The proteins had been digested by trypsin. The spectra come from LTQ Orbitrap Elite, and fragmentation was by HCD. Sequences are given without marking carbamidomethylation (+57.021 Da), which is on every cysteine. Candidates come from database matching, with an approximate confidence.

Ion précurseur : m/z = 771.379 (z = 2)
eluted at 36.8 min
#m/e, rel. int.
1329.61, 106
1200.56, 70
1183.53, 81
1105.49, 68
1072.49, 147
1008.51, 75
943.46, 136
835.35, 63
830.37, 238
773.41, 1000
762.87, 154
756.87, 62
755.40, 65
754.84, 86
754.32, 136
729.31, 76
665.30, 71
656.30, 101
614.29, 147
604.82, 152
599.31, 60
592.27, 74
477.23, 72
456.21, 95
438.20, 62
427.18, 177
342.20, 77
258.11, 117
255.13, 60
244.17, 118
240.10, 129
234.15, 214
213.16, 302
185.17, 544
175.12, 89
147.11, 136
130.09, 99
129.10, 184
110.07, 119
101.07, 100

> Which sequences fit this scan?
VLEQEITDHNESK, confident

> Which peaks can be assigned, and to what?
y1 147.11 | y2 234.15 | y4 477.23 | y5 614.29 | y6 729.31 | y7 830.37 | y8 943.46 | y9 1072.49 | y10 1200.56 | y11 1329.61 | y11^2 665.30 | b2 213.16 | b3 342.20 | b5 599.31 | y1-H2O 129.10 | y1-NH3 130.09 | y10-NH3 1183.53 | y10-NH3^2 592.27 | y11-H2O^2 656.30 | a2 185.17 | precursor-NH3^2 762.87 | int EQ-H2O 240.10 | int EQ 258.11 | Imm-Q 101.07 | Imm-H 110.07